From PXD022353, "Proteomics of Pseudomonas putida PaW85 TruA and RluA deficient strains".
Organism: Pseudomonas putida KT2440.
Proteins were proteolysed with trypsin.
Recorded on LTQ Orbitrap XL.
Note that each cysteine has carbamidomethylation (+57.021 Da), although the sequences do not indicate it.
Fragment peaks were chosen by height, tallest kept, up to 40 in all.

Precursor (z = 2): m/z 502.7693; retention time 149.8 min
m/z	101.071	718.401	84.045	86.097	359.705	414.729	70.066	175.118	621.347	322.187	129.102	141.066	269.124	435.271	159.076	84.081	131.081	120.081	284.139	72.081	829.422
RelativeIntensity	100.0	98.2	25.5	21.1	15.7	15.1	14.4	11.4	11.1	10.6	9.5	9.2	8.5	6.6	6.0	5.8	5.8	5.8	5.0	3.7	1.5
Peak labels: imm(P) at 70.066 | imm(Q-NH3) at 84.045 | imm(L/I) at 86.097 | imm(Q) at 101.071 | imm(F) at 120.081 | a2+ at 131.081 | b2-H2O+ at 141.066 | b2+ at 159.076 | y1+ at 175.118 | b3-H2O+ at 269.124 | int PW at 284.139 | y2+ at 322.187 | y5++ at 359.705 | y3+ at 435.271 | y4+ at 621.347 | y5+ at 718.401 | y6-NH3+ at 829.422
Best match: ASQPWLFR
Estimated confidence: 99%
Modified residues: none | Molecular formula: C48H69N13O11 | Calculated mass: 1003.5240 Da | Explained intensity: 91% | Bonds covered: 6 of 7 | Species: Pseudomonas putida | Stretches of unproven order: A1-S2